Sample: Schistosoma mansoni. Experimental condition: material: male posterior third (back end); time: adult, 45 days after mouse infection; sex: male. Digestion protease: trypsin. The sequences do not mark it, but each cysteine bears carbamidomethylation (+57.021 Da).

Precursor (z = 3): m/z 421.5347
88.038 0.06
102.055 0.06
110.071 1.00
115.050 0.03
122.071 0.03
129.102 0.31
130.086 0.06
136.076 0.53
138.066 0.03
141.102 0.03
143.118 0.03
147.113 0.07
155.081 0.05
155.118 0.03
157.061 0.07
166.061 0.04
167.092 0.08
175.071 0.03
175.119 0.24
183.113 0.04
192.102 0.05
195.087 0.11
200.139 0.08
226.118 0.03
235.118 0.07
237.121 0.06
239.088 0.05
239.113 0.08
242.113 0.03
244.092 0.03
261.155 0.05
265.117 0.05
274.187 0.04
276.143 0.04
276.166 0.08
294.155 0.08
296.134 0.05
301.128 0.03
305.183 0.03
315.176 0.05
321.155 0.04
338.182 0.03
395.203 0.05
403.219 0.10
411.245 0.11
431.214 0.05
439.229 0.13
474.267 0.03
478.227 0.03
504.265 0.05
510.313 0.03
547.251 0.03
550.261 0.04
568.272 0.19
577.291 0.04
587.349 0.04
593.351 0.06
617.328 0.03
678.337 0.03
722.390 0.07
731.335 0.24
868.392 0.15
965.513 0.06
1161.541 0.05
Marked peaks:
mz,ion
175.12,y1
338.18,y2
439.23,y3
568.27,y4
731.34,y5
868.39,y6
1161.54,y9
239.11,b2
296.13,b3
395.20,b4
321.16,y2-17
550.26,y4-18
167.09,int HG-28
195.09,int HG
237.12,int TY-28
265.12,int TY
294.16,int HGV
301.13,int HY
431.21,int HGVH
102.06,immonium E
110.07,immonium H
136.08,immonium Y
ID: THGVHYETYR
Probability correct: 0.99
Mods: none
Precursor mass error: -1.4 ppm
Intensity explained: 60%
Backbone bonds with an ion: 9 of 9
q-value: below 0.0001
From protein: Septin-10 (SEPT10, A0A3Q0KDV9)
Organism: Schistosoma mansoni
Precursor neutral mass: 1261.582 Da
Order not shown by the fragments: none